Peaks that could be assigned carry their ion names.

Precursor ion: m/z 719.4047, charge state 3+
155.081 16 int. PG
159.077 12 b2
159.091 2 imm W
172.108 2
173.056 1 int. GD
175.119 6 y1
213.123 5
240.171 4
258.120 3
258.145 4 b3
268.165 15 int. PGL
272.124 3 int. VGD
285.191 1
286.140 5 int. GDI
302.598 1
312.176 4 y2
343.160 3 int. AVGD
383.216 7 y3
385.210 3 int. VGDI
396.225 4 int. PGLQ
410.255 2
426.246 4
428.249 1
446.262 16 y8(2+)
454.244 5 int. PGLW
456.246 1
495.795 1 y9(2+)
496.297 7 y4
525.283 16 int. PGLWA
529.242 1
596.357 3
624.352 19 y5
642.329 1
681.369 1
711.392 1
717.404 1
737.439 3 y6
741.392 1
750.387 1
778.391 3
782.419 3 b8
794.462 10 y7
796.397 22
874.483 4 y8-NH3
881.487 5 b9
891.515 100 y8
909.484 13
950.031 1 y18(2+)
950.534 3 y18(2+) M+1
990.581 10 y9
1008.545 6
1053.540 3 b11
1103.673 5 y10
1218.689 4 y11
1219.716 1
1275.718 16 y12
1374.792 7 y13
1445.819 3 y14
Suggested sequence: TGVPGLWAVGDIVPGLQLAHR
Posterior probability: 99%
Modified residues: none; Molecular formula: C99H158N28O26; Calculated mass: 2155.1902 Da; Bonds covered: 16 of 20; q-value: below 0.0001; Order taken from the database: T1-G2, P4-W7

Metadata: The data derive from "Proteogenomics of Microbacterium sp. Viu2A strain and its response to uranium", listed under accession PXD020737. The sample analysed here came from Microbacterium sp. Recorded for this sample: strain: Viu2A. Enzyme used for proteolysis: trypsin. These spectra were measured on Q Exactive HF.